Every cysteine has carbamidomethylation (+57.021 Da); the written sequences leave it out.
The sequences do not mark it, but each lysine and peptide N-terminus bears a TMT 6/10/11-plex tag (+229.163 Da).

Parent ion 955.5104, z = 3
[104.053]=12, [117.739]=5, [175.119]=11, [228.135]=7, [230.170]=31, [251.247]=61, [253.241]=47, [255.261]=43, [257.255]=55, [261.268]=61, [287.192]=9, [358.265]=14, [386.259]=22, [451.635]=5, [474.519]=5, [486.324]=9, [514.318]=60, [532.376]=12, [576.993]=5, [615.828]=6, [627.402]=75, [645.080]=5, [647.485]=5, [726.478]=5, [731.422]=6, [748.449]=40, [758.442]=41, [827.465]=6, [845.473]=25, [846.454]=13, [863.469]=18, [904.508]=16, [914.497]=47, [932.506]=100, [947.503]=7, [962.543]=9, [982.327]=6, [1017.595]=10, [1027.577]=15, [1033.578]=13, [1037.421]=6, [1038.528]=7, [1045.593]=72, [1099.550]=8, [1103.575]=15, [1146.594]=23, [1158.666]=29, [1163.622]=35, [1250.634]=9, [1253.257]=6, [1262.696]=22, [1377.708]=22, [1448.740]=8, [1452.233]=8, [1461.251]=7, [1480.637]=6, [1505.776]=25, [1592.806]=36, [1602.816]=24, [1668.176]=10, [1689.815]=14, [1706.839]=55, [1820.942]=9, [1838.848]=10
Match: GVQIM[Oxidation]SSLLNSGADVNAVDSEKR
Conf.: 0.90
Matched intensity: 27%
Cleavages seen: 10 of 22
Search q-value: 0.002
Protein's organism: Mytilus galloprovincialis
Precursor neutral mass: 2863.509 Da
Ion assignments: {"y(1)": 175.12, "y(2)": 532.38, "y(4)": 748.45, "y(5)": 863.47, "y(6)": 962.54, "y(7)": 1033.58, "b(1)": 287.19, "b(2)": 386.26, "b(3)": 514.32, "b(4)": 627.40, "y(4)-17": 731.42, "y(5)-18": 845.47, "y(5)-17": 846.45, "a(2)": 358.27, "a(3)": 486.32, "immonium M": 104.05, "cleaved tag": 230.17}

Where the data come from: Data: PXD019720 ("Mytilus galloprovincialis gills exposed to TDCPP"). The sample was obtained from Mytilus galloprovincialis. Sample conditions: run type: fraction series; material: gills; mixed conditions: control, solvent control (acetone) and TDCPP 10 µg/L at 7 and 28 days; extract: high pH reversed-phase peptide fraction; fraction: fraction 6. The sample was digested using trypsin. The mass spectrometer was LTQ Orbitrap Elite.